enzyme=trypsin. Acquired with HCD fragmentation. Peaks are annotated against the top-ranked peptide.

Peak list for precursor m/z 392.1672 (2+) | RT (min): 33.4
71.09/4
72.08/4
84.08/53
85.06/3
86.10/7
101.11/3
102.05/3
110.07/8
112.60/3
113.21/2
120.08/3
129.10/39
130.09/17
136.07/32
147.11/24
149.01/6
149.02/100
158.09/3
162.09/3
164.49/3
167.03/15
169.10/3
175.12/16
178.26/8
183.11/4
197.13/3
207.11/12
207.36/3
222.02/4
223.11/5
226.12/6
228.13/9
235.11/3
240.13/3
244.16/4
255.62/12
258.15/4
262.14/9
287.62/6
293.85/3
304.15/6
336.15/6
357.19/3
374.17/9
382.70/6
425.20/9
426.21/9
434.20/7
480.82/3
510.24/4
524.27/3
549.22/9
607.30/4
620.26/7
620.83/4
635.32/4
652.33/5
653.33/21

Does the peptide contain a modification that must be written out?
No modifications to list.

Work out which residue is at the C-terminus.
Arginine, symbol R.

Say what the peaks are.
Imm-Y 136.07
y1-NH3 158.09
y1 175.12
a2 207.11
b2 235.11
y4 434.20
y5 549.22
y6 620.26

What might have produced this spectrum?
YADGSDR, strong